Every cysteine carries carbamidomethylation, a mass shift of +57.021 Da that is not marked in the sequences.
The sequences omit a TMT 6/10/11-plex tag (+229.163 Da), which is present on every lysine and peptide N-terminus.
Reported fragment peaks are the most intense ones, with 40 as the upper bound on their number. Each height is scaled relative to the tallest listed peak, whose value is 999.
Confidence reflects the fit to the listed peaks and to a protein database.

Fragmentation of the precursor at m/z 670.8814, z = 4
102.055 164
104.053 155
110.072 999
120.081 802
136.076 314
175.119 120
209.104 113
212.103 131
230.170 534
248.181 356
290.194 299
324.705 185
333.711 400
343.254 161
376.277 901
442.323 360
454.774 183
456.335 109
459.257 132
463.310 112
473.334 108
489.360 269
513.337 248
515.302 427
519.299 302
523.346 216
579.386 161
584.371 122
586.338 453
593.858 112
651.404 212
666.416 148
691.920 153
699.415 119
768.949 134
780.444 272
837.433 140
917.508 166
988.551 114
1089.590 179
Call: IVHSIEEIQSLITAHEQFK - secure, 99%
PTMs: only the fixed ones
Theoretical neutral mass: 2679.5001 Da
Precursor mass error: -1.4 ppm
Share of listed intensity explained: 66%
Bonds covered: 13 of 18
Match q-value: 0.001
Taxon: Homo sapiens
Measured neutral mass: 2679.496 Da
Order taken from the database: I5-E6, I8-I12
Fragment ions:
ion	m/z
Imm-H	110.072
y1	376.277
Imm-F	120.081
cleaved tag	230.170
b4(2+)	333.711
b2	442.323
b7(2+)	519.299
b3(2+)	290.194
y4	780.444
y2	523.346
y3	651.404
b4-H2O(2+)	324.705
b6(2+)	454.774
y7	1089.590
y5	917.508
Imm-E	102.055
b1	343.254
b3	579.386
b4	666.416
y5(2+)	459.257
y6	988.551
internal AH	209.104

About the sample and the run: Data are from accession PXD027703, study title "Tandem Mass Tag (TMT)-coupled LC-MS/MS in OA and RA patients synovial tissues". Species: Homo sapiens. Experimental condition: run type: fraction series; material: synovial tissue; mixed groups: rheumatoid arthritis pools and osteoarthritis pools; extract: high pH reversed-phase peptide fraction. Protease for the digest: trypsin. Tandem mass spectra were obtained on Q Exactive by means of HCD fragmentation.